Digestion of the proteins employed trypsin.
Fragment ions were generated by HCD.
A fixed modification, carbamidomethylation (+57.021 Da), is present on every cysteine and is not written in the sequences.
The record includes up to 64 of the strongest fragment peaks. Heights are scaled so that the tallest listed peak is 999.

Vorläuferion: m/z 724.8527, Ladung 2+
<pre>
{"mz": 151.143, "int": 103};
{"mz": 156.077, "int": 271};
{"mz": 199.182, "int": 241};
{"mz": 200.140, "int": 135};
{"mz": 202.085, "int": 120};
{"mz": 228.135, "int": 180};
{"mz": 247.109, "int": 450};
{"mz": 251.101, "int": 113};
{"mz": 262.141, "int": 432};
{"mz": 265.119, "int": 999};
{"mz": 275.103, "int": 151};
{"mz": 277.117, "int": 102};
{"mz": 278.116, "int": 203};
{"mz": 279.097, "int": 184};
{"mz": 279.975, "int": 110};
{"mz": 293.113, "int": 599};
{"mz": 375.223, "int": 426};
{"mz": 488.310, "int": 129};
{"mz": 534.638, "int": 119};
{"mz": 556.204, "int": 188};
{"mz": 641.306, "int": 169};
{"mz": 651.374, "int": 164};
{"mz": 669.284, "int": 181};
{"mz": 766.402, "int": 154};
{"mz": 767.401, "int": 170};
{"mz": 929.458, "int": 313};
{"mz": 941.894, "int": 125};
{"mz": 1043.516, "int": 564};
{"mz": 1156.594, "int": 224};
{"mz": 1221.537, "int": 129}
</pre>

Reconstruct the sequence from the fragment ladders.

Neutral mass 1447.691 Da (precursor m/z 724.8527, 2+).

y ions in order from the C-terminus, measured from water plus a proton (19.018):
y2 262.141: +243.123 = a mass that would fit D + K, or R + S
y3 375.223: +113.082 = L/I
y4 488.310: +113.087 = L/I
y5 651.374: +163.064 = Y
y6 766.402: +115.028 = D
y7 929.458: +163.056 = Y
y8 1043.516: +114.058 = N
y9 1156.594: +113.078 = L/I
From: last y ion; to: whole peptide (MH+); difference: 292.10 = a mass that would fit E + Y

Putting the steps together: <292.10>LNYDYLL<243.123>. This is not a full sequence. Read L as L or I.

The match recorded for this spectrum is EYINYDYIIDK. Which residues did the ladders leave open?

- EY: calculated 292.106, observed 292.10
- DK: calculated 243.122, observed 243.123
The peptide's calculated mass is 1447.687 Da.

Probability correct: 99%
Fragment annotation:
200.14: IN-CO internal
228.14: IN internal
251.10: YD-CO internal
262.14: y(2)
265.12: a(2)
275.10: b(2)-H2O
278.12: NY internal
279.10: YD internal
293.11: b(2)
375.22: y(3)
488.31: y(4)
556.20: NYDY internal
651.37: y(5)
766.40: y(6)
929.46: y(7)
1043.52: y(8)
1156.59: y(9)